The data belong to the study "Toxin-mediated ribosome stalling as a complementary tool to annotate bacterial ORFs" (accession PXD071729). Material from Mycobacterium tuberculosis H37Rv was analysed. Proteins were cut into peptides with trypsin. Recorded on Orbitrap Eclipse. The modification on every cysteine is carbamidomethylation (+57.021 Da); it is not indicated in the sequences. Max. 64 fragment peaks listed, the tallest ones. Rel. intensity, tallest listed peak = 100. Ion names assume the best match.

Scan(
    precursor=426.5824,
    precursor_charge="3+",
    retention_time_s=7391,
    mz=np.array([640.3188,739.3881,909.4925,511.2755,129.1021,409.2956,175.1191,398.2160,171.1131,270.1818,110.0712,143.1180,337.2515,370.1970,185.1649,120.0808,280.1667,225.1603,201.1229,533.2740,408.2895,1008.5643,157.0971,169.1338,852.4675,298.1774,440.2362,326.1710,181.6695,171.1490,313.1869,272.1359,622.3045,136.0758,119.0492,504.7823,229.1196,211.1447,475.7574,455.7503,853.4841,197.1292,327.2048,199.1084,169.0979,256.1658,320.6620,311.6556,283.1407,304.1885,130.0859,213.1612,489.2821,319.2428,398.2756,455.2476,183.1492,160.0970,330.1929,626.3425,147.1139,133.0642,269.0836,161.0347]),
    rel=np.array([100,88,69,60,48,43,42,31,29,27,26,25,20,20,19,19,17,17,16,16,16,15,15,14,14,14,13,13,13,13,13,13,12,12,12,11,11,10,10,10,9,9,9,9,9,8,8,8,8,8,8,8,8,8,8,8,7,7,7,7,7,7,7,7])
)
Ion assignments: 175.1191 is y1 +R, 440.2362 is y3 +QH, 511.2755 is y4 +A, 640.3188 is y5 +E, 320.6620 is y5^2, 739.3881 is y6 +V, 370.1970 is y6^2, 852.4675 is y7 +L, 909.4925 is y8 +G, 455.2476 is y8^2, 1008.5643 is y9 +V, 504.7823 is y9^2, 171.1131 is b2 +LG, 270.1818 is b3 +V, 622.3045 is y5-H2O, 311.6556 is y5-H2O^2, 143.1180 is a2, 129.1021 is internal GV-CO, 157.0971 is internal GV, 185.1649 is internal LV-CO, 201.1229 is internal VE-CO, 213.1612 is internal LV, 229.1196 is internal VE, 256.1658 is internal GVV, 313.1869 is internal GVVG, 110.0712 is H immonium
Shortlist:
- LGVVGLVEAQHR (99%)
Mods: none | Bond coverage: 9 of 11 | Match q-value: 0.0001 | Source protein: Uncharacterized protein Rv2567 (Rv2567, P9WL97) | Protein positions: 333-344 | Neutral mass: 1276.725 Da | Residues whose order the peaks leave open: L1-G2, Q10-H11